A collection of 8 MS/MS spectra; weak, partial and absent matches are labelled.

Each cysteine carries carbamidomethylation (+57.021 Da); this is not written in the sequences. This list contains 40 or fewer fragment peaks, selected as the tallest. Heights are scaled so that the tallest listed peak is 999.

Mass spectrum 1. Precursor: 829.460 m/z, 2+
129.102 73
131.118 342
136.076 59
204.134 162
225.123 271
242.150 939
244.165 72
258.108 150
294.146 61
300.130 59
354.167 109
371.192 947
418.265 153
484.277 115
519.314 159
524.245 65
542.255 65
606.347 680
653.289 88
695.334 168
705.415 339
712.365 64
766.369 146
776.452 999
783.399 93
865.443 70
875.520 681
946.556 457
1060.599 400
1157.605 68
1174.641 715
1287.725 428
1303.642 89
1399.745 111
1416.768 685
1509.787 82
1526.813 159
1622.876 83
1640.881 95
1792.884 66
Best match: LQELNNAVAVSTLTGK, confident
Interpreted peaks:
129.102 73 y1-H2O
131.118 342 n/a
136.076 59 n/a
204.134 162 y2
225.123 271 b2-NH3
242.150 939 b2
244.165 72 n/a
258.108 150 internal QE
294.146 61 n/a
300.130 59 internal NNA
354.167 109 b3-NH3
371.192 947 b3
418.265 153 y4
484.277 115 b4
519.314 159 y5
524.245 65 n/a
542.255 65 n/a
606.347 680 y6
653.289 88 n/a
695.334 168 b6-NH3
705.415 339 y7
712.365 64 b6
766.369 146 b7-NH3
776.452 999 y8
783.399 93 b7
865.443 70 b8-NH3
875.520 681 y9
946.556 457 y10
1060.599 400 y11
1157.605 68 y12-NH3
1174.641 715 y12
1287.725 428 y13
1303.642 89 n/a
1399.745 111 y14-NH3
1416.768 685 y14
1509.787 82 n/a
1526.813 159 y15-H2O
1622.876 83 n/a
1640.881 95 n/a
1792.884 66 n/a

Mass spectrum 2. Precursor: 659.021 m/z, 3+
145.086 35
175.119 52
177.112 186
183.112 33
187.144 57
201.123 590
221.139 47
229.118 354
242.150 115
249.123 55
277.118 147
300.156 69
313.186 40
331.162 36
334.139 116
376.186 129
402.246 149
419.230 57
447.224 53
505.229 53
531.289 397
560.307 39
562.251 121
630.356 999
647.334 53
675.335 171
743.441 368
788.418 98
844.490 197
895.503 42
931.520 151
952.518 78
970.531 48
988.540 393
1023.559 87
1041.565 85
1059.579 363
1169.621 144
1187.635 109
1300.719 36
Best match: DLFEGILQAGSTIVENLR, confident
Interpreted peaks:
145.086 35 n/a
175.119 52 y1
177.112 186 n/a
183.112 33 n/a
187.144 57 n/a
201.123 590 a2
221.139 47 n/a
229.118 354 b2
242.150 115 internal LQ
249.123 55 internal FE-CO
277.118 147 internal FE
300.156 69 internal EGI
313.186 40 internal LQA
331.162 36 n/a
334.139 116 internal FEG
376.186 129 b3
402.246 149 y3
419.230 57 n/a
447.224 53 internal LFEG
505.229 53 b4
531.289 397 y4
560.307 39 n/a
562.251 121 b5
630.356 999 y5
647.334 53 n/a
675.335 171 b6
743.441 368 y6
788.418 98 b7
844.490 197 y7
895.503 42 n/a
931.520 151 y8
952.518 78 n/a
970.531 48 y9-H2O
988.540 393 y9
1023.559 87 n/a
1041.565 85 y10-H2O
1059.579 363 y10
1169.621 144 y11-H2O
1187.635 109 y11
1300.719 36 y12

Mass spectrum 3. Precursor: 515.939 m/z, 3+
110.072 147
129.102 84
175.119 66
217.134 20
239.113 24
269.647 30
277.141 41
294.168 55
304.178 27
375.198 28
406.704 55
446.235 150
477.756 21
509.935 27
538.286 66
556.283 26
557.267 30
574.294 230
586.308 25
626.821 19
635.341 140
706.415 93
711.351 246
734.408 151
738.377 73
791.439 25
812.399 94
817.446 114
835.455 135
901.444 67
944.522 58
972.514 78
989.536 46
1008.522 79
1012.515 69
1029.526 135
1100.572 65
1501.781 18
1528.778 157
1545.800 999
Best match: HRPFPVTHQAAER, confident
Interpreted peaks:
110.072 147 immonium H
129.102 84 n/a
175.119 66 y1
217.134 20 n/a
239.113 24 internal TH
269.647 30 b4++
277.141 41 b2-NH3
294.168 55 b2
304.178 27 n/a
375.198 28 y3
406.704 55 y7++
446.235 150 y4
477.756 21 b8-H2O++
509.935 27 parent-H2O+++
538.286 66 b4
556.283 26 y5-H2O
557.267 30 y5-NH3
574.294 230 y5
586.308 25 b10++
626.821 19 y11++
635.341 140 b5
706.415 93 a6
711.351 246 y6
734.408 151 b6
738.377 73 n/a
791.439 25 n/a
812.399 94 y7
817.446 114 b7-H2O
835.455 135 b7
901.444 67 n/a
944.522 58 a8
972.514 78 b8
989.536 46 n/a
1008.522 79 y9
1012.515 69 n/a
1029.526 135 n/a
1100.572 65 b9
1501.781 18 n/a
1528.778 157 n/a
1545.800 999 parent

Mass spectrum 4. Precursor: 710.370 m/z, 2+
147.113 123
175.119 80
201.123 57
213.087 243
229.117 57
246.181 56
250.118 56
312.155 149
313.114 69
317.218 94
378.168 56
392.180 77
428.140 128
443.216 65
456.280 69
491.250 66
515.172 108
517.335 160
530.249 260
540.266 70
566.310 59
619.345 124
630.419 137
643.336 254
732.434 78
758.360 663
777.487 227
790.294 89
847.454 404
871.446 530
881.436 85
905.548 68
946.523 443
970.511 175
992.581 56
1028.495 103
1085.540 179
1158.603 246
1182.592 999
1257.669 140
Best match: (pyro)-QSNDSQFLSLAVK, probable
Interpreted peaks:
147.113 123 y1
175.119 80 n/a
201.123 57 n/a
213.087 243 n/a
229.117 57 n/a
246.181 56 y2
250.118 56 n/a
312.155 149 n/a
313.114 69 b3
317.218 94 y3
378.168 56 n/a
392.180 77 n/a
428.140 128 b4
443.216 65 n/a
456.280 69 n/a
491.250 66 n/a
515.172 108 b5
517.335 160 y5
530.249 260 n/a
540.266 70 n/a
566.310 59 n/a
619.345 124 n/a
630.419 137 y6
643.336 254 n/a
732.434 78 n/a
758.360 663 n/a
777.487 227 y7
790.294 89 b7
847.454 404 n/a
871.446 530 n/a
881.436 85 n/a
905.548 68 y8
946.523 443 n/a
970.511 175 n/a
992.581 56 y9
1028.495 103 n/a
1085.540 179 n/a
1158.603 246 n/a
1182.592 999 n/a
1257.669 140 n/a

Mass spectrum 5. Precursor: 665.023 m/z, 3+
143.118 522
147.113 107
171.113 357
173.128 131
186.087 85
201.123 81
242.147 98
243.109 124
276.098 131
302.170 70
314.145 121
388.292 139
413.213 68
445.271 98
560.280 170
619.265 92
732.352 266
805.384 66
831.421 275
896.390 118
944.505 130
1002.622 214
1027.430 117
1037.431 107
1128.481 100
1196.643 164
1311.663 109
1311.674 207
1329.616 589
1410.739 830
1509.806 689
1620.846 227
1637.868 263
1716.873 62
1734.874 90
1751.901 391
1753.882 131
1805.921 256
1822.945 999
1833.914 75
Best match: AVANQVVDNYYRPDLKK, confident
Interpreted peaks:
143.118 522 a2
147.113 107 y1
171.113 357 b2
173.128 131 n/a
186.087 85 internal AN
201.123 81 n/a
242.147 98 b3
243.109 124 internal NQ
276.098 131 n/a
302.170 70 n/a
314.145 121 internal ANQ
388.292 139 y3
413.213 68 internal VANQ
445.271 98 n/a
560.280 170 n/a
619.265 92 n/a
732.352 266 n/a
805.384 66 n/a
831.421 275 n/a
896.390 118 n/a
944.505 130 n/a
1002.622 214 n/a
1027.430 117 n/a
1037.431 107 n/a
1128.481 100 n/a
1196.643 164 y9
1311.663 109 n/a
1311.674 207 y10
1329.616 589 n/a
1410.739 830 y11
1509.806 689 y12
1620.846 227 y13-NH3
1637.868 263 y13
1716.873 62 n/a
1734.874 90 y14-NH3
1751.901 391 y14
1753.882 131 n/a
1805.921 256 y15-NH3
1822.945 999 y15
1833.914 75 n/a

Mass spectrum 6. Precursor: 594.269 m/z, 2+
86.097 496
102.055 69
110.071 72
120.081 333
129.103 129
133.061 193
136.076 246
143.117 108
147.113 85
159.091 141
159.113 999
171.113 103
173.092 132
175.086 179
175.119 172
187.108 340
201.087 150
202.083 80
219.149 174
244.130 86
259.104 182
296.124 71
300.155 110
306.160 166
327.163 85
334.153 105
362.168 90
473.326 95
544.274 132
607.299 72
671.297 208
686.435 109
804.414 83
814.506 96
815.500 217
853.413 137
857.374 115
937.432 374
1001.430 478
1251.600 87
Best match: SVGSWYM(ox)WR, confident
Interpreted peaks:
86.097 496 n/a
102.055 69 n/a
110.071 72 n/a
120.081 333 n/a
129.103 129 n/a
133.061 193 n/a
136.076 246 immonium Y
143.117 108 n/a
147.113 85 n/a
159.091 141 immonium W
159.113 999 a2
171.113 103 n/a
173.092 132 n/a
175.086 179 n/a
175.119 172 y1
187.108 340 b2
201.087 150 n/a
202.083 80 n/a
219.149 174 n/a
244.130 86 b3
259.104 182 n/a
296.124 71 n/a
300.155 110 n/a
306.160 166 n/a
327.163 85 n/a
334.153 105 n/a
362.168 90 n/a
473.326 95 n/a
544.274 132 n/a
607.299 72 y4-CH4SO
671.297 208 y4
686.435 109 n/a
804.414 83 n/a
814.506 96 n/a
815.500 217 n/a
853.413 137 n/a
857.374 115 y5
937.432 374 y7-CH4SO
1001.430 478 y7
1251.600 87 n/a

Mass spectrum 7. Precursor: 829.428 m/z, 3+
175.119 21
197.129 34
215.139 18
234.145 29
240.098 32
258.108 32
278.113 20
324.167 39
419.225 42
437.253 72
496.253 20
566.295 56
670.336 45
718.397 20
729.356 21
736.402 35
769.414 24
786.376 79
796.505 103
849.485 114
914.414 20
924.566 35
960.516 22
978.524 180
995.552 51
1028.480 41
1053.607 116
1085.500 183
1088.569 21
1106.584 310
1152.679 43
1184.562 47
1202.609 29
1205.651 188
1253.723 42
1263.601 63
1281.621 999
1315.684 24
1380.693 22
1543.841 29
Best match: VSHLPTTLEQVPVGNQGYFGQSK, confident
Interpreted peaks:
175.119 21 n/a
197.129 34 internal VP
215.139 18 internal TL
234.145 29 y2
240.098 32 internal EQ-H2O
258.108 32 internal EQ
278.113 20 n/a
324.167 39 b3
419.225 42 y4
437.253 72 b4
496.253 20 internal PVGNQ
566.295 56 y5
670.336 45 internal PTTLEQ
718.397 20 n/a
729.356 21 y6
736.402 35 b7
769.414 24 n/a
786.376 79 y7
796.505 103 n/a
849.485 114 b8
914.414 20 n/a
924.566 35 n/a
960.516 22 b9-H2O
978.524 180 b9
995.552 51 n/a
1028.480 41 y9
1053.607 116 n/a
1085.500 183 y10
1088.569 21 b10-H2O
1106.584 310 b10
1152.679 43 n/a
1184.562 47 y11
1202.609 29 n/a
1205.651 188 b11
1253.723 42 n/a
1263.601 63 y12-H2O
1281.621 999 y12
1315.684 24 n/a
1380.693 22 y13
1543.841 29 n/a

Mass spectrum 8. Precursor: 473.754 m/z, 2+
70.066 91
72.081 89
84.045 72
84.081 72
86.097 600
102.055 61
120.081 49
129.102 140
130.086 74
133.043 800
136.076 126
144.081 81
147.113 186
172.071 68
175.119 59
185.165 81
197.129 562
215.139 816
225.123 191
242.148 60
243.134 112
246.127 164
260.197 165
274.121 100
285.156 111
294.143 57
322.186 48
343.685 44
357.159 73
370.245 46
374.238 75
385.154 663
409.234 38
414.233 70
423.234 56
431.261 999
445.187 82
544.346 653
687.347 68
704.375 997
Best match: ELCIGNLK, possible; else ELCLGNLK, possible
Interpreted peaks, assuming the first:
70.066 91 n/a
72.081 89 n/a
84.045 72 immonium E-H2O
84.081 72 immonium K-NH3
86.097 600 immonium L/I
102.055 61 a1
120.081 49 n/a
129.102 140 y1-H2O
130.086 74 y1-NH3
133.043 800 immonium C(cam)
136.076 126 n/a
144.081 81 n/a
147.113 186 y1
172.071 68 internal GN
175.119 59 n/a
185.165 81 n/a
197.129 562 n/a
215.139 816 a2
225.123 191 b2-H2O
242.148 60 n/a
243.134 112 b2
246.127 164 internal LC-CO
260.197 165 y2
274.121 100 internal LC
285.156 111 internal IGN
294.143 57 n/a
322.186 48 n/a
343.685 44 n/a
357.159 73 n/a
370.245 46 n/a
374.238 75 y3
385.154 663 b3-H2O
409.234 38 y7++
414.233 70 y4-NH3
423.234 56 n/a
431.261 999 y4
445.187 82 internal CIGN
544.346 653 y5
687.347 68 y6-NH3
704.375 997 y6

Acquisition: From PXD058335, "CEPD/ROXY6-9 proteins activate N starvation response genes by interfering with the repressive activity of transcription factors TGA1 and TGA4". The sample analysed here came from Arabidopsis thaliana. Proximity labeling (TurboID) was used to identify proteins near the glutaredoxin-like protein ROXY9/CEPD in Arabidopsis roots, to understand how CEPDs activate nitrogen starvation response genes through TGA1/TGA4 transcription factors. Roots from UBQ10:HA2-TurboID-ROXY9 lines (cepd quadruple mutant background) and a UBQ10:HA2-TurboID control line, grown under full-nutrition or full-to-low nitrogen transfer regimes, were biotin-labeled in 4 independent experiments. Digestion enzyme: trypsin. Instrument used: Q Exactive HF. Fragment m/z values are singly charged equivalents where a charge could be assigned, and as recorded otherwise.